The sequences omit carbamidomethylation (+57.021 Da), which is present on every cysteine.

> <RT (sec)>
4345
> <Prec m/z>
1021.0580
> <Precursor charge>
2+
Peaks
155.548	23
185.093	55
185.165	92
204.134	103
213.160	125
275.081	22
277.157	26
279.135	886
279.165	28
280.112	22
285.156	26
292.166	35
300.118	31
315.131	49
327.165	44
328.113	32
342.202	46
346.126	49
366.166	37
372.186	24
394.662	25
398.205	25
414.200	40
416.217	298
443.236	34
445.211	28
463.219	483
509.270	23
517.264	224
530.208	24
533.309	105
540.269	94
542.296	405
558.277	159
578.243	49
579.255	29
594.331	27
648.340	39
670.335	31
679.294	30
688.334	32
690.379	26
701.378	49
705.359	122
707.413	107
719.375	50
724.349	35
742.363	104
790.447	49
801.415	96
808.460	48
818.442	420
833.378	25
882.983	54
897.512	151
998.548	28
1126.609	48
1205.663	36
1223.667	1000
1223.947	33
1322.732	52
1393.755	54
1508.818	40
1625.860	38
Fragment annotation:
y2: 204.134
b2: 277.157
internal YK: 292.166
internal QDA: 315.131
internal PGAT: 327.165
internal KQD: 372.186
y4-H2O: 398.205
internal QDAV: 414.200
y4: 416.217
y5: 517.264
b4: 533.309
b5: 648.340
y7: 701.378
b6: 719.375
a7: 790.447
b7-NH3: 801.415
b7: 818.442
y18^2+: 882.983
y9: 897.512
y10: 998.548
y12: 1126.609
y13-H2O: 1205.663
y13: 1223.667
y14: 1322.732
y15: 1393.755
y16: 1508.818
b16: 1625.860
Sequences that fit:
1. IYKQDAVPGATPVAITPDGK, 99%
Mods: none
Formula: C92H149N23O29
Error: +6.0 ppm
Share of listed intensity explained: 48%
Bonds covered: 12 of 19
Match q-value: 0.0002
Observed mass: 2040.101 Da

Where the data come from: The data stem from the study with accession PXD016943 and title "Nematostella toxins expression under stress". This one is from Nematostella vectensis. Experimental condition: material: whole polyps (3 females pooled); strain: North Carolina population; treatment: control (20 °C, normal conditions). The proteins had been digested by trypsin. The peptide ions were fragmented by HCD; the mass spectrometer was Q Exactive.